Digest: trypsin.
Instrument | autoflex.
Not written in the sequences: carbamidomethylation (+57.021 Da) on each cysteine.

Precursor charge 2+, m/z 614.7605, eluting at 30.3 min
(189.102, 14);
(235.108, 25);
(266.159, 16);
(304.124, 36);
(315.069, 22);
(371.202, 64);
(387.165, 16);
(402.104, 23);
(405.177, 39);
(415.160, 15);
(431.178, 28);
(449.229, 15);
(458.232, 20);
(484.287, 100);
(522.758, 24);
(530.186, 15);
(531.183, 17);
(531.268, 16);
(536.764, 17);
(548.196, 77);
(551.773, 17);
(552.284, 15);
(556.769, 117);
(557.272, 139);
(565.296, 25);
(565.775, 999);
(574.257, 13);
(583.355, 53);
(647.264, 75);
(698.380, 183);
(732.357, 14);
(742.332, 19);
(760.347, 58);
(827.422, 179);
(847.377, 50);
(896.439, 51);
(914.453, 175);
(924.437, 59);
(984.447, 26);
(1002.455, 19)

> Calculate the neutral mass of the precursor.
1227.506 Da, the result of (m/z minus 1.00728) times 2.

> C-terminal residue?
K (lysine).

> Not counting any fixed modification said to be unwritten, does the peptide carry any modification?
Yes. To report: phosphorylation on S1.

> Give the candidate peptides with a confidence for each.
{"S[Phospho]FSEDVISHK": "99%"}

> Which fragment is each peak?
internal FS = 235.108, y2-18 = 266.159, b3-98 = 304.124, y3 = 371.202, b3 = 402.104, internal SEDV = 431.178, y4 = 484.287, y9^2 = 531.268, b5-98 = 548.196, precursor-98^2 = 565.775, y5 = 583.355, b6-98 = 647.264, y6 = 698.380, b7-98 = 760.347, y7 = 827.422, b8-98 = 847.377, y8-18 = 896.439, y8 = 914.453

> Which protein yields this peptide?
Dystonin (DST, Q03001), residues 3968 to 3977 (not unique: other genes encoding it, 1).